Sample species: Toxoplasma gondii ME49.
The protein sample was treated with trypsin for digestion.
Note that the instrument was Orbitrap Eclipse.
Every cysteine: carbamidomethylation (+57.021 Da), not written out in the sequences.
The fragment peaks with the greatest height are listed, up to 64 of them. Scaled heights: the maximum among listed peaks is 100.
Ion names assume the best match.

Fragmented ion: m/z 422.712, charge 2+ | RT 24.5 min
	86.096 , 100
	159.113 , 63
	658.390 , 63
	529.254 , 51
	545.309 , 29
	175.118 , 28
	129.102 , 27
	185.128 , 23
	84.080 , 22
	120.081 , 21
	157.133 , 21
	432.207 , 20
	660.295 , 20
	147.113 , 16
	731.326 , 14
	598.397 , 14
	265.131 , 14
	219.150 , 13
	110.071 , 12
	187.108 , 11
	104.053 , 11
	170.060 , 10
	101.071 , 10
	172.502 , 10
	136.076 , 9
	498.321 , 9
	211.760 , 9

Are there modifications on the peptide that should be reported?
No, none to report.

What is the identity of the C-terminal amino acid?
Arginine, R.

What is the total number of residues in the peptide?
7 residues.

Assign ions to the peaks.
175.118  y1
529.254  y4
265.131  y4^2
660.295  y5
731.326  y6
185.128  b2
157.133  a2
86.096  Imm-L/I
104.053  Imm-M

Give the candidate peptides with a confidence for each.
1. IAMPPCR - almost certain

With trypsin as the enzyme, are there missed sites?
No site was missed.

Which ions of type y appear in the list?
y1, y4, y5 and y6.

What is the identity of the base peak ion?
The peak at m/z 86.096 belongs to Imm-L/I, i.e. the immonium ion of leucine or isoleucine.